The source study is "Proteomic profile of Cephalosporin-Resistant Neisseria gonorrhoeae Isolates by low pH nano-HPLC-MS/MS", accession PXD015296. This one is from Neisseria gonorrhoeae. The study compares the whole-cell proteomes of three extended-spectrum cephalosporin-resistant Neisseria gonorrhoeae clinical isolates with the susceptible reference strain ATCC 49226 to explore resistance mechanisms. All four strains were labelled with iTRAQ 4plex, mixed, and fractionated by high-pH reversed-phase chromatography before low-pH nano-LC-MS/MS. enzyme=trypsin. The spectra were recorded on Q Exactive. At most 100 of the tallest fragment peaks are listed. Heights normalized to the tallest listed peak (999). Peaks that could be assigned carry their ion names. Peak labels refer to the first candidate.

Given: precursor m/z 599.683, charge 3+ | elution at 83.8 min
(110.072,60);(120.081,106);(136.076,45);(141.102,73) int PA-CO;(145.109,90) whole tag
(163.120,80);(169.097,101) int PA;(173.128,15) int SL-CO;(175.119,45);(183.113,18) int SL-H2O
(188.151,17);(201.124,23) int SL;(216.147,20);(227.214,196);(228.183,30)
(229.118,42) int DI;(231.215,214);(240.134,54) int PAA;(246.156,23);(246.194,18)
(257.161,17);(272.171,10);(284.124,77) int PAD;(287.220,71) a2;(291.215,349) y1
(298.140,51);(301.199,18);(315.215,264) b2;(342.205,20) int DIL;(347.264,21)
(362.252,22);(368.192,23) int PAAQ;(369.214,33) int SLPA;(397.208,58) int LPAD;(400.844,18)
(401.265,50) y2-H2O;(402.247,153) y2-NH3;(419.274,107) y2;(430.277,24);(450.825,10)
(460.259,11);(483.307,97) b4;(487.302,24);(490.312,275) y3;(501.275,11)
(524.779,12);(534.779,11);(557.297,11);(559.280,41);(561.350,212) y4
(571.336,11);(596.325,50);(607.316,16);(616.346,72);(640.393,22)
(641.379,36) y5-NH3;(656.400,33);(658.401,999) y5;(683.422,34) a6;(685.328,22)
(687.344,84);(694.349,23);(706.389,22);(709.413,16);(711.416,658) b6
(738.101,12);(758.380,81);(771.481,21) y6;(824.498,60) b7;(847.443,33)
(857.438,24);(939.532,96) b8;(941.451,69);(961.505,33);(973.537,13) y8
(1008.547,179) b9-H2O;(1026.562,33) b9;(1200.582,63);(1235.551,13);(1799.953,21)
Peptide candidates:
#1 (itraq4)-GLPADILDSLPAAQK(itraq4): 99%
PTMs: an iTRAQ 4-plex tag on the N-terminus and an iTRAQ 4-plex tag on K15 | Elemental formula: C75[13C]6H137N19[15N]2O24 | Calculated mass: 1796.0287 Da | Share of listed intensity explained: 70% | From protein: tRNA (cytidine(34)-2'-O)-methyltransferase (trmL, A0A379B1A5) | Precursor neutral mass: 1796.027 Da